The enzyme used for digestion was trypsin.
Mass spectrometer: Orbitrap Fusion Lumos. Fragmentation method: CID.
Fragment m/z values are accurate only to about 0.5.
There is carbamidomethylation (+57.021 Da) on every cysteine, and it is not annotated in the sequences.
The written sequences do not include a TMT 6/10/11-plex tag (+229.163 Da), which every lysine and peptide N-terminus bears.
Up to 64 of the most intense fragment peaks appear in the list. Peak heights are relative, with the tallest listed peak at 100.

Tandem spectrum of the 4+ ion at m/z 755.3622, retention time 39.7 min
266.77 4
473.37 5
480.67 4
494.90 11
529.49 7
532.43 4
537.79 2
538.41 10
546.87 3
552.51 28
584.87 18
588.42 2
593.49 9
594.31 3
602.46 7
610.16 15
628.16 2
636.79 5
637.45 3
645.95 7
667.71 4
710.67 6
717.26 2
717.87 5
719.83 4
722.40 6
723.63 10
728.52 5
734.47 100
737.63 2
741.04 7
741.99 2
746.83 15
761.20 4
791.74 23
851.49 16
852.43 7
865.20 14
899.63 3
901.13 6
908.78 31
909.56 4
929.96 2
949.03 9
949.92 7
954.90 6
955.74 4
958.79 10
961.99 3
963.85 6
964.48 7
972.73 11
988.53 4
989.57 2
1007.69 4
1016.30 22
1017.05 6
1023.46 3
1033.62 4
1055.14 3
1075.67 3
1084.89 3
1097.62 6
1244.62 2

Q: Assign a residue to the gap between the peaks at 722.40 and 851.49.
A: The distance between the peaks is 129.09, which fits the residue mass of glutamate (E), 129.04.

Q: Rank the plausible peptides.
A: SYNQEHSQSFTFDDAQQEDRK - 99%

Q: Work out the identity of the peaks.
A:
494.90  b6²⁺
532.43  y2
538.41  b7²⁺
552.51  y7²⁺
593.49  b8-H2O²⁺
610.16  y8²⁺
722.40  b4
723.63  y16³⁺
741.04  y10²⁺
791.74  y11²⁺
851.49  b5
852.43  b5+i
865.20  y12²⁺
901.13  b13²⁺
908.78  y13²⁺
958.79  b14²⁺
972.73  y14²⁺
988.53  b6
989.57  b6+i
1016.30  y15²⁺

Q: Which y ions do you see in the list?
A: y2, y7, y8, y10, y11, y12, y13, y14, y15 and y16.